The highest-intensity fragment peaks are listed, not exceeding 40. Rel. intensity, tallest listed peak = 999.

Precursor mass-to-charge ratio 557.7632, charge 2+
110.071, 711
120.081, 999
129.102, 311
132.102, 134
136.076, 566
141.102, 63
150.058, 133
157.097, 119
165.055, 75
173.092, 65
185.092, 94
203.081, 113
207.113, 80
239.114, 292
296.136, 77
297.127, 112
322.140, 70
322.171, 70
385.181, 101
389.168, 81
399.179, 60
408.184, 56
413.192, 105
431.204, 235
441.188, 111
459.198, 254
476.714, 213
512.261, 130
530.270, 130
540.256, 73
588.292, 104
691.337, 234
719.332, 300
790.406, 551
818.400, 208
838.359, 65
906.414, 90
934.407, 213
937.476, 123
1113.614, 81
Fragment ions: 120.081: immonium F, 790.406: a7, 719.332: b6, 691.337: a6, 818.400: b7, 150.058: y1, 297.127: y2, 588.292: b5, 173.092: b2
Best match: TAMRQMVFM (0.99)
Precursor error: -1.3 ppm; Matched intensity: 36%; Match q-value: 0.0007; Protein: Zinc finger protein 606 (ZNF606, Q8WXB4); Protein positions: 192-200; Protein's organism: Homo sapiens; Residues the ladder does not order: T1-A2, M3-Q5

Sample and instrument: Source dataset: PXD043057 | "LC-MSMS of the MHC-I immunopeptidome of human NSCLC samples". Taxonomy: Homo sapiens. Enzyme: none (no digestion step). MS/MS acquired on orbitrap.